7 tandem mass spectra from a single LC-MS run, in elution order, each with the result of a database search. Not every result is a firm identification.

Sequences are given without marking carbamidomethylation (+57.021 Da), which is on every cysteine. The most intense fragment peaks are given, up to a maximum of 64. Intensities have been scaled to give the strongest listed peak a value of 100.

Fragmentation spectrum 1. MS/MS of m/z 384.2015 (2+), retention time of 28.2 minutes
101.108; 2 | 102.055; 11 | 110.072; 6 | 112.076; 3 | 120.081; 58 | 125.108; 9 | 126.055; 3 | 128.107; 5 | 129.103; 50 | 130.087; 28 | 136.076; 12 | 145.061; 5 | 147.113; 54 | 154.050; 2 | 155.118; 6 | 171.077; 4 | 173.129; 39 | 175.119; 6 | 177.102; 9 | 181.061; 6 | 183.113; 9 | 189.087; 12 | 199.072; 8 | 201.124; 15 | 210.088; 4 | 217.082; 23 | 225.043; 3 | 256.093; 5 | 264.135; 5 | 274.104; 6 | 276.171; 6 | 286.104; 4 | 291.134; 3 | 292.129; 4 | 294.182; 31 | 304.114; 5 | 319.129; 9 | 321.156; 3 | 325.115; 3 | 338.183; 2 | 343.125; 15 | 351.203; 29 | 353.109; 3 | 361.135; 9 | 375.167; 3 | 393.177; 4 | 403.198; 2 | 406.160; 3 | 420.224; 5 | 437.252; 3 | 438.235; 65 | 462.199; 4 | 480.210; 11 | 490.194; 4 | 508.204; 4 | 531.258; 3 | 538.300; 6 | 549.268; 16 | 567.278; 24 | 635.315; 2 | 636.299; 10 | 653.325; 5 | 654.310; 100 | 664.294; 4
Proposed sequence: LSESGFK (confidence 99%)
Theoretical neutral mass: 766.3861 Da; Cleavages seen: 6 of 6; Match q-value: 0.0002; From protein: Fibronectin (FN1, Q28377); Neutral mass: 766.388 Da
Assignments:
  101.108 imm K
  102.055 imm E
  120.081 imm F
  129.103 y1-18
  130.087 y1-17
  145.061 int. SG
  147.113 y1
  173.129 a2
  183.113 b2-18
  189.087 int. SE-28
  199.072 int. SE-18
  201.124 b2
  217.082 int. SE
  256.093 int. ESG-18
  274.104 int. ESG
  276.171 y2-18
  286.104 int. SES-18
  292.129 int. SGF
  294.182 y2
  304.114 int. SES
  351.203 y3
  361.135 int. SESG
  420.224 y4-18
  438.235 y4
  549.268 y5-18
  567.278 y5
  636.299 y6-18
  654.310 y6

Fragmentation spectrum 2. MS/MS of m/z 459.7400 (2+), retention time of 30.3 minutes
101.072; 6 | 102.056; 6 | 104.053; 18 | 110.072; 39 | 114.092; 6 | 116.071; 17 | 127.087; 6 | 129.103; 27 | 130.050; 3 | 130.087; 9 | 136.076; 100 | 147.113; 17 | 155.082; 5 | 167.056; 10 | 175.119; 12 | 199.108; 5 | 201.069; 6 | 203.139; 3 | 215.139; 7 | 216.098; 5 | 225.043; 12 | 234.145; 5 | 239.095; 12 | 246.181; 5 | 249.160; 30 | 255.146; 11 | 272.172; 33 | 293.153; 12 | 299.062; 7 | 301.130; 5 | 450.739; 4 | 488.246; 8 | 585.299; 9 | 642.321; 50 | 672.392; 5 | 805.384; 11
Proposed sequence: LYGPSEPR (confidence 99%)
Theoretical neutral mass: 917.4607 Da; Cleavages seen: 6 of 7; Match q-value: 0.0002; From protein: Plexin domain containing 1 (PLXDC1, A0A9L0RZB0); Neutral mass: 917.465 Da
Assignments:
  102.056 imm E
  127.087 int. GP-28
  136.076 imm Y
  155.082 int. GP
  175.119 y1
  249.160 a2
  255.146 y2-17
  272.172 y2
  293.153 y5^2+
  488.246 y4
  585.299 y5
  642.321 y6
  805.384 y7

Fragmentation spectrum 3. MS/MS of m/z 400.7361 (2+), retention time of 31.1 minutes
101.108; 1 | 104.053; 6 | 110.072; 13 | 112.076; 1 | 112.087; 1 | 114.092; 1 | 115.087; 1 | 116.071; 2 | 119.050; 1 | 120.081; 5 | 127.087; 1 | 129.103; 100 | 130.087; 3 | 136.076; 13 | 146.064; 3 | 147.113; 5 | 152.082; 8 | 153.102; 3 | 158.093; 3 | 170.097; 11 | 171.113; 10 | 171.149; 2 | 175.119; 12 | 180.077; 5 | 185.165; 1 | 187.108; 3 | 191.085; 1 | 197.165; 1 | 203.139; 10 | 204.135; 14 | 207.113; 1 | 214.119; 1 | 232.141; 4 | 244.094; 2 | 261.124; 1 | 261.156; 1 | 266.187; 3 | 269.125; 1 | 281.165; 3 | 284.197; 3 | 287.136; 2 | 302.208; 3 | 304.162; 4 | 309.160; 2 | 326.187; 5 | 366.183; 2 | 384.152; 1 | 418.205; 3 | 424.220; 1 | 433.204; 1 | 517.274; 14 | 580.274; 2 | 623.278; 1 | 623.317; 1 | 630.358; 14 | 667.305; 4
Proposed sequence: no reliable match
Neutral mass: 799.458 Da

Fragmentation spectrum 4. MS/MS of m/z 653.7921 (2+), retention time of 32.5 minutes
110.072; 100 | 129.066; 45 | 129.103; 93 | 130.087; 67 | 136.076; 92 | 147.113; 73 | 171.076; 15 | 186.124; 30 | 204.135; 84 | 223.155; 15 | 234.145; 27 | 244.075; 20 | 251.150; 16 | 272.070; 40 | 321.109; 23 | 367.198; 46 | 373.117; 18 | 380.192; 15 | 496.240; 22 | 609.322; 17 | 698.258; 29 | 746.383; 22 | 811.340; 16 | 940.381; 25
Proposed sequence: (pyro)-QCTSTHLEYGK (confidence 99%)
Theoretical neutral mass: 1305.5660 Da; Cleavages seen: 8 of 10; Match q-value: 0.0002; From protein: Complement factor H (CFH, F7E3H8); Neutral mass: 1305.570 Da
Assignments:
  110.072 imm H
  129.103 y1-18
  130.087 y1-17
  136.076 imm Y
  147.113 y1
  186.124 y2-18
  204.135 y2
  223.155 int. HL-28
  244.075 a2
  251.150 int. HL
  272.070 b2
  367.198 y3
  373.117 b3
  380.192 int. HLE
  496.240 y4
  609.322 y5
  698.258 b6
  746.383 y6
  811.340 b7
  940.381 b8

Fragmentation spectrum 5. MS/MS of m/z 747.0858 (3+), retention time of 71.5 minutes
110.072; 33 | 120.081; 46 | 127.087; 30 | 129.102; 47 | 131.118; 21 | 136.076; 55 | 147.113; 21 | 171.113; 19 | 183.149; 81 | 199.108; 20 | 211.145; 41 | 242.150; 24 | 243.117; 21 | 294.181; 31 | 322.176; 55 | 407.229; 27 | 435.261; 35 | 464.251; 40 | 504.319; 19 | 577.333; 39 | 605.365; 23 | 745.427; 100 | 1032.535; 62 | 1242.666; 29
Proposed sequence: LQGGLSQLSLPLSAEPALGPYK (confidence 90%)
Theoretical neutral mass: 2238.2260 Da; Cleavages seen: 8 of 21; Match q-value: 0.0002; From protein: Pregnancy zone protein (LOC100061763, F6REX3); Neutral mass: 2238.236 Da
Assignments:
  129.102 y1-18
  136.076 imm Y
  147.113 y1
  171.113 int. GL
  183.149 int. LP-28
  211.145 int. LP
  242.150 b2
  407.229 y3
  464.251 y4
  577.333 y5
  745.427 y7
  1032.535 y10
  1242.666 y12

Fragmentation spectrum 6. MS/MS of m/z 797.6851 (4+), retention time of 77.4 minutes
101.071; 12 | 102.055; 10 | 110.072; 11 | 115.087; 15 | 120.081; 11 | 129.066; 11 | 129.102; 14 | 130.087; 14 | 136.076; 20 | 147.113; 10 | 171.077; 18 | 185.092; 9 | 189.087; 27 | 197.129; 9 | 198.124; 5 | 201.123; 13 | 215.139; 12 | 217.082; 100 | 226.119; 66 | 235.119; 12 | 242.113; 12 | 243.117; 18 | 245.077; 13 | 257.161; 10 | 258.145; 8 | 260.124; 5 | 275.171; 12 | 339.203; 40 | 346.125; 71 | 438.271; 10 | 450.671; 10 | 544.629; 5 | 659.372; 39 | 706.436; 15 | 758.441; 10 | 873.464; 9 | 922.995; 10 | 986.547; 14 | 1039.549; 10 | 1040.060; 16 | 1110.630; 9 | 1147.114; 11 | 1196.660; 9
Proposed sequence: TDELPQLVTLPHPNLHGPEILDVPSTVQK (confidence 90%)
Theoretical neutral mass: 3186.6925 Da; Cleavages seen: 9 of 28; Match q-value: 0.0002; From protein: Fibronectin (FN1, Q28377); Neutral mass: 3186.711 Da
Assignments:
  101.071 imm Q
  102.055 imm E
  110.072 imm H
  129.102 y1-18
  130.087 y1-17
  147.113 y1
  185.092 int. PS
  189.087 a2
  197.129 int. VP
  198.124 int. PQ-28
  201.123 int. VT
  215.139 int. TL
  217.082 b2
  226.119 int. PQ
  235.119 int. PH
  245.077 int. DE
  257.161 y2-18
  258.145 y2-17
  275.171 y2
  339.203 int. LPQ
  346.125 b3
  438.271 int. PQLV
  659.372 y6
  758.441 y7
  873.464 y8
  922.995 b17-18^2+
  986.547 y9
  1039.549 y19^2+
  1040.060 y19^2+ isotope

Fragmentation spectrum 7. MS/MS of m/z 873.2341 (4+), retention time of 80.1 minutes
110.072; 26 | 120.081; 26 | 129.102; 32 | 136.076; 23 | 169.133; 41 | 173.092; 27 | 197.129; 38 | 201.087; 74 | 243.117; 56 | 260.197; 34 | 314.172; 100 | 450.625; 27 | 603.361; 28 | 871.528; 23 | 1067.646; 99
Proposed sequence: AELAPDGQGATLRIPITCTASVSLPVIGQVVDLK (confidence 60%)
Neutral mass: 3488.907 Da
Assignments:
  129.102 y1-18
  169.133 int. PV-28
  173.092 a2
  197.129 int. PV
  201.087 b2
  260.197 y2
  314.172 b3
  871.528 y8
  1067.646 y10

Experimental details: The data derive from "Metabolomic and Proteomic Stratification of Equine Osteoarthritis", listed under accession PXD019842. Sample: Equus caballus. Recorded for this sample: material: synovial fluid; extract: ProteoMiner depleted. Proteolysis: trypsin. The peptides were measured on Q Exactive.